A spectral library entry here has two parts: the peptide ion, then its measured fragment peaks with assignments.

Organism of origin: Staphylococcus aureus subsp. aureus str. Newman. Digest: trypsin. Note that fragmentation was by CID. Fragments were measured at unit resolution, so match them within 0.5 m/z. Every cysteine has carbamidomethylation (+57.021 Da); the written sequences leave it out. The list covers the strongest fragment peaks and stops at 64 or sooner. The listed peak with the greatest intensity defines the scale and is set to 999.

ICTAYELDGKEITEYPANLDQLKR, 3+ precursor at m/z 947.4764
1788.18, 136
1624.07, 53 <b14>
1496.95, 73
1449.00, 56 <y12 isotope>
1447.95, 96 <y12>
1394.89, 95
1351.71, 60
1285.43, 683
1284.70, 838
1280.76, 63 <b11>
1276.71, 61
1276.05, 130
1234.43, 629
1225.61, 65
1219.93, 67
1218.88, 148 <y10 isotope>
1217.91, 172 <y10>
1199.79, 86
1198.96, 601
1160.63, 59
1118.29, 85
1117.30, 369
1108.42, 106
1056.78, 122
1055.70, 699 <y9 isotope>
1054.72, 999 <y9>
1053.72, 63
1052.84, 341
1052.01, 56
996.34, 186
995.62, 82 <y17++ or a9>
966.82, 51 <b8>
958.78, 57
957.75, 58 <y8>
938.55, 115
917.60, 78
911.59, 306
910.27, 285
906.65, 61
905.61, 84
904.56, 94
894.54, 58
887.60, 79 <y7 isotope>
886.67, 138 <y7>
857.02, 281
851.88, 138
850.89, 254
823.22, 53 <y21+++>
803.71, 76 <b14-H2O++>
773.57, 63
772.63, 70 <y6>
756.48, 75
755.77, 68
742.54, 51
739.48, 63
738.64, 80 <b6>
724.68, 64 <y12++>
674.47, 90
659.51, 96 <y5>
610.52, 74
609.61, 199 <b5 or y10++>
544.53, 130 <y4>
528.15, 325 <y9++>
447.21, 52
Est. probability: 0.99

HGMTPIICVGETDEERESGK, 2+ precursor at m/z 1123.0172
1919.96, 80 <y17>
1901.95, 106 <y17-H2O>
1820.03, 159 <y16 isotope>
1819.00, 739 <y16>
1801.07, 153
1690.95, 92
1608.80, 152 <y14>
1540.88, 162 <b14>
1496.80, 78 <y13 isotope>
1495.73, 357 <y13>
1478.99, 85
1411.76, 321 <b13>
1367.69, 101
1335.69, 122 <y12>
1236.67, 458 <y11>
1218.58, 82 <y11-H2O>
1195.73, 103 <b11>
1108.58, 150
1106.43, 100
1105.57, 956
1104.74, 858
1101.00, 87
1092.33, 117
1088.69, 234
1087.74, 175
1086.81, 114
1079.62, 200
1078.64, 83
1077.61, 140
1072.70, 118
1062.73, 95
1060.52, 98
1059.03, 999
1054.72, 401 <y19++>
1050.39, 454 <y9 or b19++>
1045.60, 201 <y19-H2O++>
1026.66, 134
1025.81, 884
1017.14, 94 <y18-H2O++>
1009.67, 205 <b9>
991.42, 78 <b9-H2O>
981.58, 140 <a9>
978.24, 73 <b17++>
960.46, 240
951.55, 90 <y17-H2O++>
948.61, 135
910.18, 243 <y16++>
840.53, 143
834.51, 277 <y7>
816.47, 71 <y7-H2O>
750.46, 67 <b7>
706.46, 115 <b13++>
705.53, 84 <y6>
693.27, 81
676.54, 79
594.32, 88
593.28, 452
576.38, 83 <y5>
565.41, 85
431.07, 136
430.23, 673
427.24, 79 <b4>
402.28, 75 <y4-H2O>
400.24, 122
Est. probability: 0.99